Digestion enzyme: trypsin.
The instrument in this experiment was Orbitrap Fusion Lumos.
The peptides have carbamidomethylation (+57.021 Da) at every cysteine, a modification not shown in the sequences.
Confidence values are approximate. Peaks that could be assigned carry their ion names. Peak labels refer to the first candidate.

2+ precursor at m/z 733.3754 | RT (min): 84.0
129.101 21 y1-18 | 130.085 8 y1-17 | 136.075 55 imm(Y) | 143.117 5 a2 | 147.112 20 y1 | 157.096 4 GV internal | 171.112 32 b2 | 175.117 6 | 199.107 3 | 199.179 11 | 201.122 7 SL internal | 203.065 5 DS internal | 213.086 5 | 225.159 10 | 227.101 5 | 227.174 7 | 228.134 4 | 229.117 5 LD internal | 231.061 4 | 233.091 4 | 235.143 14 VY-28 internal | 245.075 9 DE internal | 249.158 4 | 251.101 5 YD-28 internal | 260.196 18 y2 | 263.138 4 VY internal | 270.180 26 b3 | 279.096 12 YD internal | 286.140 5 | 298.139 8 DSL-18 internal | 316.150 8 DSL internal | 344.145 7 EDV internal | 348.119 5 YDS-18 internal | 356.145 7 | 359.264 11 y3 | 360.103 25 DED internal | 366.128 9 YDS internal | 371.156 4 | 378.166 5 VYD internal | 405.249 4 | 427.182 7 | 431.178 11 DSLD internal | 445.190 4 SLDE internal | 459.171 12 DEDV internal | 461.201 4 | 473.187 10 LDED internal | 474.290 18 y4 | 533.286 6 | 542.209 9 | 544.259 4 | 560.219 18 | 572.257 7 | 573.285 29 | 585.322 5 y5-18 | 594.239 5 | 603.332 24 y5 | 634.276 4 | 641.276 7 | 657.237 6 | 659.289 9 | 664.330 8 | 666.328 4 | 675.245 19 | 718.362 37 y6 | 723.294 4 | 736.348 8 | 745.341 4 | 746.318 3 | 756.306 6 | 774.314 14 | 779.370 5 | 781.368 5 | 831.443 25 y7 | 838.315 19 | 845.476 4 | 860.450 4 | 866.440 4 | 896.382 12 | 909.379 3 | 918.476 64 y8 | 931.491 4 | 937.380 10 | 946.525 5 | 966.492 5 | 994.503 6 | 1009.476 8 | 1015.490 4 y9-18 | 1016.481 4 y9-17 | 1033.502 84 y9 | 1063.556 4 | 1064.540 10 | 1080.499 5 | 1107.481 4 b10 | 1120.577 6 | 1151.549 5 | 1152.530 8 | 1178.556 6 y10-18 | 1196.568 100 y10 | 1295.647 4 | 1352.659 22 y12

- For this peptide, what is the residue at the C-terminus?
  It is lysine (K).

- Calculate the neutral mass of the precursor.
  1464.736 Da. Working: subtract the proton mass 1.00728 from the m/z, then multiply by 2.

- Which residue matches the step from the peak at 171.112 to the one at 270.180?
  The match is valine (V): gap 99.068, residue mass 99.068.

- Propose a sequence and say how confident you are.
  LGVYDSLDEDVIK [almost certain]

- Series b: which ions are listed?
  b2, b3 and b10.

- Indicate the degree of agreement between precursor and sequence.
  Computed m/z 733.3747, giving +1.0 ppm error.

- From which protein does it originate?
  ATP synthase subunit gamma (g.14673, A0A1B6G801, Cuerna arida), residues 225 to 237.

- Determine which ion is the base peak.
  The signal at m/z 1196.568 is annotated y10: the last 10 residues (YDSLDEDVIK), charge 1+.